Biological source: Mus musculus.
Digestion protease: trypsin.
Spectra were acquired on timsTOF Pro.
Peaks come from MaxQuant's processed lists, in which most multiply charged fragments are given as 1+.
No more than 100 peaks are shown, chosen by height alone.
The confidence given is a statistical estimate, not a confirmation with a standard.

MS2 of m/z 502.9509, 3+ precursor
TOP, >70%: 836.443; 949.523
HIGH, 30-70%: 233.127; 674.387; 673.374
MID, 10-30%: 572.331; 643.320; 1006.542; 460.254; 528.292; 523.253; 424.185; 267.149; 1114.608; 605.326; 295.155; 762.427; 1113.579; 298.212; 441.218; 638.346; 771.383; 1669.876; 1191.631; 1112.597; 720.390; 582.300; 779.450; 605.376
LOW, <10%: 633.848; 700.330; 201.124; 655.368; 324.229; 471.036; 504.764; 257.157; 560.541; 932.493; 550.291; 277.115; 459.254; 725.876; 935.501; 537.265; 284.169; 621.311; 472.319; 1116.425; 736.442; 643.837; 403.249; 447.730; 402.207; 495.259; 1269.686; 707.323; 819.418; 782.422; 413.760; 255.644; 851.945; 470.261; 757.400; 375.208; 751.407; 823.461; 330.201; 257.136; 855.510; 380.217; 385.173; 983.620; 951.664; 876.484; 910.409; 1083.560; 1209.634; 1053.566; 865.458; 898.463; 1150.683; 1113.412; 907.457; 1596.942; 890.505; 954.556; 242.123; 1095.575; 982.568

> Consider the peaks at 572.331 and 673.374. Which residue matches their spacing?
Gap of 101.043 observed, consistent with residue mass 101.048 for threonine (T).

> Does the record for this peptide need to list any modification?
No modifications to list.

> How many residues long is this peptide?
Peptide length = 12 residues.

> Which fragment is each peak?
459.25,y3 +FHR
572.33,y4 +L
673.37,y5 +T
836.44,y6 +Y
949.52,y7 +L
1112.60,y8 +Y
1209.63,y9 +P
605.33,y9++
298.21,b3 +ALL
295.16,y2-NH3
655.37,y5-H2O
819.42,y6-NH3
932.49,y7-NH3
1095.58,y8-NH3
1191.63,y9-H2O
324.23,internal LLP
751.41,internal PYLYTL

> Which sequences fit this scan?
ALLPYLYTLFHR - near certain

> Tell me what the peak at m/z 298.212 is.
The signal at m/z 298.212 is annotated b3: the first 3 residues (ALL), charge 1+.